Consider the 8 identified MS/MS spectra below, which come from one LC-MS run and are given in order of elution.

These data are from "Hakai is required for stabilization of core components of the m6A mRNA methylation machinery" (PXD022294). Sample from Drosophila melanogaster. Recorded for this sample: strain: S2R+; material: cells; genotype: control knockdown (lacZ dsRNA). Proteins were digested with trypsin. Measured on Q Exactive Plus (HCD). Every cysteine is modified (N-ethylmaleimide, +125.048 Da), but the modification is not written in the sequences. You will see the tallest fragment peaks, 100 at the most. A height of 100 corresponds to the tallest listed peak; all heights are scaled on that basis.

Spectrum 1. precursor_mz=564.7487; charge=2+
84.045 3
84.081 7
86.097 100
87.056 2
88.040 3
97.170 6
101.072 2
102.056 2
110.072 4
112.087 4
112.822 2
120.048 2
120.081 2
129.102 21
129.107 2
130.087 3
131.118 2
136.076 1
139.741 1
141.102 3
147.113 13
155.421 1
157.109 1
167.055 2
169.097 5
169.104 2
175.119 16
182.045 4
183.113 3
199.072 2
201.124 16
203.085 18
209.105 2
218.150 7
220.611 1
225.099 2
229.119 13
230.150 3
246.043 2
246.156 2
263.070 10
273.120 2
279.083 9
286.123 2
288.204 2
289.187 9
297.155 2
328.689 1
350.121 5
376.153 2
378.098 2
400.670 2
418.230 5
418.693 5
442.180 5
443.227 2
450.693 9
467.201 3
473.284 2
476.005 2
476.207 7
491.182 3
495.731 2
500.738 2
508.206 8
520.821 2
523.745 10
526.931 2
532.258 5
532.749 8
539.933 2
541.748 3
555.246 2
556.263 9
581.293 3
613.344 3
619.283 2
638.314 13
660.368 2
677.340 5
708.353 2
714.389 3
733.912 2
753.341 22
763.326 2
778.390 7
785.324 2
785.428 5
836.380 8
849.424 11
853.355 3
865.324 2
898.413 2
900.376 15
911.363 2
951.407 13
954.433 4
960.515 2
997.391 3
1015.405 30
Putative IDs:
#1 IDM(+15.99)DGYEAAK, probability 0.99
Mods: oxidation on M3
Formula: C47H73N11O19S
Matched intensity: 62%
Backbone bonds with an ion: 9 of 9
Residues whose order the peaks leave open: none
Explained peaks: 86.097 -> imm(L/I) | 1015.405 -> y9 | 753.341 -> y7 | 129.102 -> y1-H2O | 201.124 -> a2 | 900.376 -> y8 | 147.113 -> y1 | 951.407 -> y9-CH4SO | 229.119 -> b2 | 638.314 -> y6 | 263.070 -> internal-DM(+15.99) | 450.693 -> y8^2 | 289.187 -> y3 | 532.749 -> p-CH4SO^2 | 508.206 -> y9^2 | 836.380 -> y8-CH4SO | 476.207 -> y9-CH4SO^2 | 218.150 -> y2 | 84.081 -> imm(K-NH3) | 418.230 -> y4 | 418.693 -> y8-CH4SO^2 | 442.180 -> y8-NH3^2 | 997.391 -> y9-H2O | 581.293 -> y5 | 130.087 -> y1-NH3 | 88.040 -> imm(D) | 84.045 -> imm(E-H2O) | 491.182 -> b4 | 378.098 -> internal-DM(+15.99)D | 376.153 -> b3 | 102.056 -> imm(E) | 136.076 -> imm(Y)

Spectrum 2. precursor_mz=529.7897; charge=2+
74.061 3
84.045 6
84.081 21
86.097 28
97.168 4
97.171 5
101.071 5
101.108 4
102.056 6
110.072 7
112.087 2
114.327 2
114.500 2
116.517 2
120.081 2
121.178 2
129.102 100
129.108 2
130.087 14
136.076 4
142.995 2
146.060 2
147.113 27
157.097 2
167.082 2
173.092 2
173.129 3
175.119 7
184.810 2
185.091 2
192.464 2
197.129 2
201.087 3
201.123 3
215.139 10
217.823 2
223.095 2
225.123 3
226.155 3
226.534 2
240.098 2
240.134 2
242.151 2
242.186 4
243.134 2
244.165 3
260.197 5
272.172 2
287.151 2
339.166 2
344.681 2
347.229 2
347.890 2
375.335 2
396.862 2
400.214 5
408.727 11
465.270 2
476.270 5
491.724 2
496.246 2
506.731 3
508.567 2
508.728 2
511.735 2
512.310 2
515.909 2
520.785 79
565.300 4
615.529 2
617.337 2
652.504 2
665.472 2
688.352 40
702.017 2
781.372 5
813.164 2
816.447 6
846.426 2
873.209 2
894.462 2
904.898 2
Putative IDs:
#1 ELKPDESIK, probability 0.99
Mods: none
Formula: C46H79N11O17
Matched intensity: 76%
Backbone bonds with an ion: 7 of 8
Protein match: Uncharacterized protein CG7065 (CG7065, Q7YZA2)
Residues whose order the peaks leave open: P4-D5
Explained peaks: 129.102 -> y1-H2O | 520.785 -> p-H2O^2 | 688.352 -> y6 | 86.097 -> imm(L/I) | 147.113 -> y1 | 84.081 -> imm(K-NH3) | 130.087 -> y1-NH3 | 408.727 -> y7^2 | 215.139 -> a2 | 816.447 -> y7 | 84.045 -> imm(E-H2O) | 102.056 -> a1 | 476.270 -> y4 | 400.214 -> y7-NH3^2 | 260.197 -> y2 | 781.372 -> b7-H2O | 565.300 -> b5-H2O | 242.186 -> y2-H2O | 101.108 -> imm(K) | 173.129 -> internal-SI-CO | 226.155 -> internal-KP | 201.123 -> internal-SI | 225.123 -> b2-H2O | 344.681 -> y6^2 | 465.270 -> y8^2 | 243.134 -> b2 | 347.229 -> y3 | 894.462 -> b8-H2O | 287.151 -> y5-H2O^2

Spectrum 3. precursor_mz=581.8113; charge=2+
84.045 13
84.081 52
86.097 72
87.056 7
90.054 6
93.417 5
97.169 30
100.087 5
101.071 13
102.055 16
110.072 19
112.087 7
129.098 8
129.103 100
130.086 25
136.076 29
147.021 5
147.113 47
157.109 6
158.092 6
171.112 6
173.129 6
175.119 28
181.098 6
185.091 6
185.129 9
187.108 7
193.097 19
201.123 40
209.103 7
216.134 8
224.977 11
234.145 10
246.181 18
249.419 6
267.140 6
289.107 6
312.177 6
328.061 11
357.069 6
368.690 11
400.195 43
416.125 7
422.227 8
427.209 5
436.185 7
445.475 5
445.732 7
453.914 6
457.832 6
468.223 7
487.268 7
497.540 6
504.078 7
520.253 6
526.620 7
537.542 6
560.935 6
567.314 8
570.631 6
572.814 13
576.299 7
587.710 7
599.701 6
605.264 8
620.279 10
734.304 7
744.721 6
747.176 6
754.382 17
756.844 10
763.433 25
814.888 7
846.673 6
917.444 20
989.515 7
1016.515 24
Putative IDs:
#1 RQDPVTGYVK, probability 0.90
Mods: none
Formula: C51H83N15O16
Matched intensity: 44%
Backbone bonds with an ion: 5 of 9
Protein match: Isoform B of Signal transducer and transcription activator (Stat92E, Q24151-3)
Residues whose order the peaks leave open: R1-D3, P4-V5, T6-G7
Explained peaks: 129.103 -> y1-H2O | 84.081 -> imm(K-NH3) | 147.113 -> y1 | 400.195 -> b3 | 136.076 -> imm(Y) | 130.086 -> y1-NH3 | 763.433 -> y7 | 1016.515 -> b9 | 917.444 -> b8 | 246.181 -> y2 | 754.382 -> b7 | 84.045 -> imm(Q-NH3) | 101.071 -> imm(Q) | 572.814 -> p-H2O^2 | 368.690 -> b7-H2O^2 | 567.314 -> y5 | 112.087 -> imm(R-NH3)

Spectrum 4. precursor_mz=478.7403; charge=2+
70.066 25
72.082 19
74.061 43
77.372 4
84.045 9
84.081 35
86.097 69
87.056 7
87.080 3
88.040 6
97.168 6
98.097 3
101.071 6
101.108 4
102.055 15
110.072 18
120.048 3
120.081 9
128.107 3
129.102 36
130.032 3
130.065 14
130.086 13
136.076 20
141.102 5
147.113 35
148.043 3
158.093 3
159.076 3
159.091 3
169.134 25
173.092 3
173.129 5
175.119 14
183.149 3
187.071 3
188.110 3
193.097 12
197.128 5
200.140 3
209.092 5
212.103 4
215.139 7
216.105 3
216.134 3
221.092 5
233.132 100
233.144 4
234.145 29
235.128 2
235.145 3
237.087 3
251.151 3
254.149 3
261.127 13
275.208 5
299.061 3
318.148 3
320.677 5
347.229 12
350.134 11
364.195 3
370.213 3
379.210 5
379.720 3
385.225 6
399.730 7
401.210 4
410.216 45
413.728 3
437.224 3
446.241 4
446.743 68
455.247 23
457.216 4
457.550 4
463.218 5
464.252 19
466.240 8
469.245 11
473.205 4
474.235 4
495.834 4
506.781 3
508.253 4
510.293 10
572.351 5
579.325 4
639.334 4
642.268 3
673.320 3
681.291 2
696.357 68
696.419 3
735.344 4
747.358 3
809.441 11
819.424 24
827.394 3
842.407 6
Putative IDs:
#1 M(+15.99)IGEYISK, probability 0.99
Mods: oxidation on M1
Formula: C42H69N9O14S
Matched intensity: 52%
Backbone bonds with an ion: 7 of 7
Protein match: Golgi-specific brefeldin A-resistance guanine nucleotide exchange factor 1 (garz, A1Z8W8)
Residues whose order the peaks leave open: none
Explained peaks: 233.132 -> a2 | 86.097 -> imm(L/I) | 696.357 -> y6 | 446.743 -> p-CH4SO^2 | 129.102 -> y1-H2O | 147.113 -> y1 | 84.081 -> imm(K-NH3) | 234.145 -> y2 | 136.076 -> imm(Y) | 102.055 -> imm(E) | 261.127 -> b2 | 130.086 -> y1-NH3 | 347.229 -> y3 | 350.134 -> internal-GEY | 809.441 -> y7 | 510.293 -> y4 | 84.045 -> imm(E-H2O) | 197.128 -> b2-CH4SO | 463.218 -> internal-IGEY | 639.334 -> y5 | 101.108 -> imm(K) | 120.048 -> a1 | 318.148 -> b3 | 216.134 -> y2-H2O | 254.149 -> b3-CH4SO
Probably co-isolated: ATM(+15.99)HANPNLSGFR, 3+, precursor 477.90. Ions: 173.092 -> b2 | 175.119 -> y1 | 379.210 -> y3 | 466.240 -> y4 | 579.325 -> y5 | 642.268 -> b6

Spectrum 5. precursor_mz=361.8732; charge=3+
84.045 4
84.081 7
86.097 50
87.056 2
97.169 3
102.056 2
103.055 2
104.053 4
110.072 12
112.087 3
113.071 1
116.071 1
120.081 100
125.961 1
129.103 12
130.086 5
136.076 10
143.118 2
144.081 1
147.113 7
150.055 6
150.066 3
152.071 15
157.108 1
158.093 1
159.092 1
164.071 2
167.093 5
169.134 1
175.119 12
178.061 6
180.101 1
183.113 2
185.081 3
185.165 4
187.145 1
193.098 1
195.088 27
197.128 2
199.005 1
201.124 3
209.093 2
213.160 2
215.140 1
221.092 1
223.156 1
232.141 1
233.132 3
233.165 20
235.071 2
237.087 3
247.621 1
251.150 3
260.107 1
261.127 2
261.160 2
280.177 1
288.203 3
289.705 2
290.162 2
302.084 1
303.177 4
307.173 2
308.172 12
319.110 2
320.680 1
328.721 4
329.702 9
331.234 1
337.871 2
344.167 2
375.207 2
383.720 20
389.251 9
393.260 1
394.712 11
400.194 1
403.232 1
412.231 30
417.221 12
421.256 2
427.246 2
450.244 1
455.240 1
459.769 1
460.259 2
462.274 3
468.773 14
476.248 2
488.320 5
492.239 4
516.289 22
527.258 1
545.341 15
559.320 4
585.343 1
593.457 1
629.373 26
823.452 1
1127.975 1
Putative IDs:
#1 FIGHLVNQR, probability 0.99
Mods: none
Formula: C49H78N16O12
Matched intensity: 65%
Backbone bonds with an ion: 8 of 8
Protein match: Pre-mRNA-splicing factor CWC22 homolog (ncm, Q9VJ87)
Residues whose order the peaks leave open: none
Explained peaks: 120.081 -> imm(F) | 86.097 -> imm(L/I) | 412.231 -> y7^2 | 195.088 -> internal-GH | 629.373 -> y5 | 516.289 -> y4 | 233.165 -> a2 | 383.720 -> y6^2 | 468.773 -> y8^2 | 417.221 -> y3 | 308.172 -> internal-IGH | 175.119 -> y1 | 110.072 -> imm(H) | 167.093 -> internal-GH-CO | 84.045 -> imm(Q-NH3) | 303.177 -> y2 | 185.165 -> internal-LV-CO | 251.150 -> internal-HL | 112.087 -> imm(R-NH3) | 421.256 -> internal-IGHL | 261.160 -> b2 | 213.160 -> internal-LV | 87.056 -> imm(N) | 460.259 -> y8-NH3^2 | 427.246 -> a4 | 375.207 -> y6-NH3^2 | 157.108 -> y1-H2O | 455.240 -> b4 | 223.156 -> internal-HL-CO | 400.194 -> y3-NH3 | 158.093 -> y1-NH3 | 823.452 -> y7

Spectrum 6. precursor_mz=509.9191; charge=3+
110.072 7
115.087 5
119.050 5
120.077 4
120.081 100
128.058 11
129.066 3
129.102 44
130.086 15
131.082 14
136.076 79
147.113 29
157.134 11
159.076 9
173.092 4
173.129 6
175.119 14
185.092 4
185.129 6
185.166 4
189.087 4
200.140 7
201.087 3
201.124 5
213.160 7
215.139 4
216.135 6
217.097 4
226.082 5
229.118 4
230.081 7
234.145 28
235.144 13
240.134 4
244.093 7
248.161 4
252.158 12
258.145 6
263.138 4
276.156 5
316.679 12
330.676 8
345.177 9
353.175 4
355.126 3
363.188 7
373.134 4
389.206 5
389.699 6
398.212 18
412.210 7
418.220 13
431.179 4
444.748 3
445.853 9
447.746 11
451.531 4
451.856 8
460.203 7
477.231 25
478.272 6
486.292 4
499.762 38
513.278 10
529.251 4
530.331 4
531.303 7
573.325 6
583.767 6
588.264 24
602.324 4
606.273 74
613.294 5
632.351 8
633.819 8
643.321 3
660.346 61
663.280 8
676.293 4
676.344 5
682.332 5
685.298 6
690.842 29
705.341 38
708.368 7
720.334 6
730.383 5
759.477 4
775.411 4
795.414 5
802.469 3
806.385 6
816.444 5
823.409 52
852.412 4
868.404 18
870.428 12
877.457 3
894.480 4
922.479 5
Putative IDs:
#1 FNRLEYVENESK, probability 0.99
Mods: none
Formula: C67H102N18O23
Matched intensity: 66%
Backbone bonds with an ion: 11 of 11
Protein match: Eukaryotic translation initiation factor 4G1, isoform B (eIF4G1, A8DZ29)
Residues whose order the peaks leave open: none
Explained peaks: 120.081 -> imm(F) | 136.076 -> imm(Y) | 606.273 -> y5 | 660.346 -> b5 | 823.409 -> b6 | 129.102 -> y1-H2O | 705.341 -> y6 | 147.113 -> y1 | 690.842 -> y11^2 | 234.145 -> y2 | 477.231 -> y4 | 588.264 -> y5-H2O | 868.404 -> y7 | 130.086 -> y1-NH3 | 418.220 -> b3 | 235.144 -> internal-YV-CO | 513.278 -> internal-NRLE | 345.177 -> y3-H2O | 330.676 -> b5^2 | 632.351 -> a5 | 633.819 -> y10^2 | 363.188 -> y3 | 244.093 -> internal-EN | 460.203 -> y4-NH3 | 531.303 -> b4 | 412.210 -> b6^2 | 216.135 -> y2-H2O | 806.385 -> b6-NH3 | 226.082 -> internal-EN-H2O | 795.414 -> a6 | 201.124 -> internal-VE-CO | 922.479 -> b7 | 682.332 -> y11-NH3^2 | 353.175 -> y6^2 | 263.138 -> internal-YV | 373.134 -> internal-ENE | 229.118 -> internal-VE | 173.092 -> y3-H2O^2 | 894.480 -> a7 | 643.321 -> b5-NH3 | 355.126 -> internal-ENE-H2O

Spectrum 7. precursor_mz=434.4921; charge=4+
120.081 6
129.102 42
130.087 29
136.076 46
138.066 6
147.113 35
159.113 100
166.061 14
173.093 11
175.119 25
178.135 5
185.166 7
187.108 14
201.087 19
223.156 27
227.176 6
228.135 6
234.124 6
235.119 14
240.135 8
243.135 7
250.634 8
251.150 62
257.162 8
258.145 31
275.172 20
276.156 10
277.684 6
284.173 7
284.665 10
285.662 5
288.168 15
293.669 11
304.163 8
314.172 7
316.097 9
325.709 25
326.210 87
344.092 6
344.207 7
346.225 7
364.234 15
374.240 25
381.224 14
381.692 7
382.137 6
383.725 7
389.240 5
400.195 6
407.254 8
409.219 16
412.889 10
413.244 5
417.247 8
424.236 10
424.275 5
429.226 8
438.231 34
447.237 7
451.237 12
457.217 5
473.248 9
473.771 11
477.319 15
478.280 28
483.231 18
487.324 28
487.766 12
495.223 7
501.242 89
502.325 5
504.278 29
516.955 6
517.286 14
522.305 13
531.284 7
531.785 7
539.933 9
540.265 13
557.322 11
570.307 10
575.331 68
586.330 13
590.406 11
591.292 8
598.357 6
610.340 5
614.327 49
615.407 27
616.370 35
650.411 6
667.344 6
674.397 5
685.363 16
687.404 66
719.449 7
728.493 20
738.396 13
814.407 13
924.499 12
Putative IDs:
#1 SVLHM(+15.99)VIQHVPPPHK, probability 0.99
Mods: oxidation on M5
Formula: C79H127N23O19S
Matched intensity: 22%
Backbone bonds with an ion: 8 of 14
Residues whose order the peaks leave open: S1-V2, L3-Q8
Explained peaks: 159.113 -> a2 | 575.331 -> y5 | 129.102 -> y1-H2O | 147.113 -> y1 | 130.087 -> y1-NH3 | 478.280 -> y4 | 288.168 -> y5^2 | 381.224 -> y3 | 187.108 -> b2 | 924.499 -> b8 | 284.173 -> y2 | 531.785 -> b9^2+i | 531.284 -> b9^2 | 516.955 -> y13^3 | 674.397 -> y6
Probably co-isolated: NRETIAELVQK, 3+, precursor 434.25. Ions: 275.172 -> y2 | 374.240 -> y3 | 400.195 -> b3 | 487.324 -> y4 | 501.242 -> b4 | 614.327 -> b5 | 616.370 -> y5 | 685.363 -> b6 | 687.404 -> y6 | 814.407 -> b7

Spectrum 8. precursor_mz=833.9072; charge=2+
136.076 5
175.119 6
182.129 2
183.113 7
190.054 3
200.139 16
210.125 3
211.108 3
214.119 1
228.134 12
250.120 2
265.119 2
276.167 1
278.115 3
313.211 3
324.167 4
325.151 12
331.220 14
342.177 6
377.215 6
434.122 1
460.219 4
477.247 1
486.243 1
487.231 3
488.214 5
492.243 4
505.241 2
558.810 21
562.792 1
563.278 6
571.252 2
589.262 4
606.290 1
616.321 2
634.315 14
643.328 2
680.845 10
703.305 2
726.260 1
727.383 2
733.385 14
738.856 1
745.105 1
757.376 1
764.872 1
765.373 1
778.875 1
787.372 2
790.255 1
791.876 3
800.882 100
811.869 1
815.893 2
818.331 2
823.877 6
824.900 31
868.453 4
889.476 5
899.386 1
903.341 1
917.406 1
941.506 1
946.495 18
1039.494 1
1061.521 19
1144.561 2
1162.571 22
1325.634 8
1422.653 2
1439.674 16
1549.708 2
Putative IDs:
#1 QVNYTDGGVVAADTTR, probability 0.99
Mods: none
Formula: C69H111N21O27
Matched intensity: 56%
Backbone bonds with an ion: 13 of 15
Residues whose order the peaks leave open: Q1-V2, G8-V9
Explained peaks: 824.900 -> p-H2O^2 | 1162.571 -> y12 | 1061.521 -> y11 | 946.495 -> y10 | 1439.674 -> y14 | 200.139 -> a2 | 634.315 -> y6 | 733.385 -> y7 | 325.151 -> b3-NH3 | 228.134 -> b2 | 1325.634 -> y13 | 342.177 -> b3 | 563.278 -> y5 | 175.119 -> y1 | 377.215 -> y3 | 488.214 -> b4-NH3 | 136.076 -> imm(Y) | 889.476 -> y9 | 589.262 -> b5-NH3 | 492.243 -> y4 | 324.167 -> b3-H2O | 211.108 -> b2-NH3 | 210.125 -> b2-H2O | 487.231 -> b4-H2O | 278.115 -> internal-NY | 818.331 -> b8-NH3 | 250.120 -> internal-NY-CO | 505.241 -> b4 | 703.305 -> b6-H2O | 1422.653 -> y14-NH3 | 1144.561 -> y12-H2O | 265.119 -> internal-YT | 917.406 -> b9-NH3 | 276.167 -> y2 | 214.119 -> internal-VN | 606.290 -> b5 | 477.247 -> a4